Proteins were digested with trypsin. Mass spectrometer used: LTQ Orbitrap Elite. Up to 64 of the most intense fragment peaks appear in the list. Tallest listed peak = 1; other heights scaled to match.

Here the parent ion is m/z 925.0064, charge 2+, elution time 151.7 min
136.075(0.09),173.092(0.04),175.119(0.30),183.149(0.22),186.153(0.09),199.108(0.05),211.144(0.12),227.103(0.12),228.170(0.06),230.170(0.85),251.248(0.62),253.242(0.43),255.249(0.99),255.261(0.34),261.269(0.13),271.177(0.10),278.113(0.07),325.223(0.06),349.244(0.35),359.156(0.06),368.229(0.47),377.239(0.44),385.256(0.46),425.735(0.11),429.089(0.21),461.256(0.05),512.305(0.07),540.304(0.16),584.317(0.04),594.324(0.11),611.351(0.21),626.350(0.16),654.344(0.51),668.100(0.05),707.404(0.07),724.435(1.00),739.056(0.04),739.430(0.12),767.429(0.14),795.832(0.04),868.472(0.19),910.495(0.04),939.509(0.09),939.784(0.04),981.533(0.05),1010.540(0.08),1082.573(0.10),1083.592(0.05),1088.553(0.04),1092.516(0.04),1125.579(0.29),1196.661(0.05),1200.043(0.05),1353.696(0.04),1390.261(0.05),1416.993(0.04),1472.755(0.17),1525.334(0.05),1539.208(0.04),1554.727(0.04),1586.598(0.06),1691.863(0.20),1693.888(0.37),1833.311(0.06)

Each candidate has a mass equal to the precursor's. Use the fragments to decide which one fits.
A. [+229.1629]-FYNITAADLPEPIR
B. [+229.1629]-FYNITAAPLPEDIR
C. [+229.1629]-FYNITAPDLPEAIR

Choose A, [+229.1629]-FYNITAADLPEPIR. Count the b and y ions that match: 16 for A, 12 for B and 11 for C.

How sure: 99%
Explained peaks: Imm-Y at 136.075; internal TA at 173.092; y1 at 175.119; internal LP-CO at 183.149; internal PE-CO at 199.108; internal LP at 211.144; internal PE at 227.103; tag ion at 230.170; y2-NH3 at 271.177; internal YN at 278.113; a1 at 349.244; internal TAAD at 359.156; y3-NH3 at 368.229; b1 at 377.239; y3 at 385.256; a2 at 512.305; b2 at 540.304; y5-NH3 at 594.324; y5 at 611.351; a3 at 626.350; b3 at 654.344; y6-NH3 at 707.404; y6 at 724.435; a4 at 739.430; b4 at 767.429; b5 at 868.472; y8 at 910.495; b6 at 939.509; y9 at 981.533; b7 at 1010.540; y10 at 1082.573; b8 at 1125.579; y13 at 1472.755